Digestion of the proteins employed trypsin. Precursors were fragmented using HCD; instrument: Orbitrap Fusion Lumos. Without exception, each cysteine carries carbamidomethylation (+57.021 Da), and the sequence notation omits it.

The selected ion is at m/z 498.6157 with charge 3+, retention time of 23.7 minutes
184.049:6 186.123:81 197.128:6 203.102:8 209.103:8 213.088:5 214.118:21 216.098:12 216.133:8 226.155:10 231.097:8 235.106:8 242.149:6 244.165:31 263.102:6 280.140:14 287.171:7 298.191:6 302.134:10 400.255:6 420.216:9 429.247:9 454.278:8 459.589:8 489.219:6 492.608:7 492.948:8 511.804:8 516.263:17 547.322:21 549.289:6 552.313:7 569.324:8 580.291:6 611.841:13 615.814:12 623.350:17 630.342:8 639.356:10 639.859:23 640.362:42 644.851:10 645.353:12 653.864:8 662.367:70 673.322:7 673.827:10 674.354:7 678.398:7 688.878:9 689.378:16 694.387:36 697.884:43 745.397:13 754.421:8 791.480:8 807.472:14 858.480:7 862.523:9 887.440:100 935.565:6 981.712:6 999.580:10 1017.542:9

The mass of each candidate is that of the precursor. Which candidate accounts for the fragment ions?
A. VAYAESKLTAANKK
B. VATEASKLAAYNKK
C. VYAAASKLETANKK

B

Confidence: confident
Labelled peaks:
a3: 244.165
int ASK: 287.171
int ATE: 302.134
int ASKL: 400.255
p-H2O 3+: 492.608
y9 2+: 511.804
y10 2+: 547.322
y4: 552.313
y11 2+: 611.841
y5: 623.350
y12 2+: 662.367
y13-H2O 2+: 688.878
y6: 694.387
y13 2+: 697.884
y7: 807.472
y8: 935.565